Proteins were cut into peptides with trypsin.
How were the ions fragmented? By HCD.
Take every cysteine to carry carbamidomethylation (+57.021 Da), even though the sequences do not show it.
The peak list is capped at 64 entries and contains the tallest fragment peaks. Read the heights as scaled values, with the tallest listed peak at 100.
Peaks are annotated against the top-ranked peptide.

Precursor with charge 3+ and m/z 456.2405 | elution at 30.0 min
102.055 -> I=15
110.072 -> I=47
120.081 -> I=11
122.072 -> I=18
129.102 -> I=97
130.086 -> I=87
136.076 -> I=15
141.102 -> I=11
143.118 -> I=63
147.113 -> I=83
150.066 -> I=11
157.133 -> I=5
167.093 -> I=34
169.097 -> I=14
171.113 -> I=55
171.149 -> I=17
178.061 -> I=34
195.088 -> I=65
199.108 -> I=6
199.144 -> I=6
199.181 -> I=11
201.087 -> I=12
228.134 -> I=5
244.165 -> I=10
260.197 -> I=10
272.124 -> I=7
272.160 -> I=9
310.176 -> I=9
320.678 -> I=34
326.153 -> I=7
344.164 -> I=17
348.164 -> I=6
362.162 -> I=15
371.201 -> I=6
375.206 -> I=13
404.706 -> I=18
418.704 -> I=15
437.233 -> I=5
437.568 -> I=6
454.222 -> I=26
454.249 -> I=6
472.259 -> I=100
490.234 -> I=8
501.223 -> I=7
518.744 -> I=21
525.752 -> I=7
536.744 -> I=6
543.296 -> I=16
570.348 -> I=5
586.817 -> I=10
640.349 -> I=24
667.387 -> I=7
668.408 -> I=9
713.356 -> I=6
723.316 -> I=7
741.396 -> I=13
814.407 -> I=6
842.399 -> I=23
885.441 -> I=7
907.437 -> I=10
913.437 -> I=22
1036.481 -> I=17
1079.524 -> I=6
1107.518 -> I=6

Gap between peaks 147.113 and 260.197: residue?
Delta = 113.084; match: leucine or isoleucine (L/I) (residue mass 113.084).

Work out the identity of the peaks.
147.113 -> y1, 260.197 -> y2, 586.817 -> y10 2+, 437.233 -> y11 3+, 195.088 -> b2, 723.316 -> b6, 362.162 -> b6 2+, 418.704 -> b7 2+, 907.437 -> b8, 454.222 -> b8 2+, 1036.481 -> b9, 518.744 -> b9 2+, 1107.518 -> b10, 129.102 -> y1-H2O, 130.086 -> y1-NH3, 167.093 -> a2, 1079.524 -> a10, 272.124 -> int. AEA, 102.055 -> imm(E), 110.072 -> imm(H), 437.568 -> y11 3+ 13C

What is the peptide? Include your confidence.
GHNEREIAEAIK
Confidence: confident, 99%